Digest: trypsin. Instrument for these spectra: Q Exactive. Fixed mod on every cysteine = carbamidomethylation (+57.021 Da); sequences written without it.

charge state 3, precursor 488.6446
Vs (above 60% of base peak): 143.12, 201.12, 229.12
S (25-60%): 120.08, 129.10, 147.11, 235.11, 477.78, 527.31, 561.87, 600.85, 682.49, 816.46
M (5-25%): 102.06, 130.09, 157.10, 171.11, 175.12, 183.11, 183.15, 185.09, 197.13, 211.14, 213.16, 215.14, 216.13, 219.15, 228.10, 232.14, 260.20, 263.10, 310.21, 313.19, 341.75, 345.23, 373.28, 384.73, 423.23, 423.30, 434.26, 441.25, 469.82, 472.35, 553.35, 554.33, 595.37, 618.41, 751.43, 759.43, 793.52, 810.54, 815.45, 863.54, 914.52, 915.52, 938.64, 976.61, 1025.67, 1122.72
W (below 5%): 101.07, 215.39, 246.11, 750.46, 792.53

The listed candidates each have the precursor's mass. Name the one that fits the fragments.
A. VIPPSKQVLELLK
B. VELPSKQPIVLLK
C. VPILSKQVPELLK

B
Matches (b and y ions) = 6 for A, 14 for B and 6 for C.

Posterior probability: 0.99
What each peak is:
101.07 imm Q
102.06 imm E
129.10 y1-18
130.09 y1-17
147.11 y1
201.12 a2
229.12 b2
260.20 y2
310.21 internal PIV
313.19 internal PSK
341.75 y6^2
373.28 y3
423.30 internal PIVL
441.25 internal PSKQ
469.82 y8^2
472.35 y4
553.35 y10-17^2
561.87 y10^2
618.41 y11^2
682.49 y6
793.52 y7-17
810.54 y7
938.64 y8
1025.67 y9
1122.72 y10
Probably co-isolated: GLGSTMVGYHLIGR, 3+, precursor 487.59. Ions: b2 171.11, y1 175.12, y2 232.14, y3 345.23, y5 595.37, y7 815.45, y8 914.52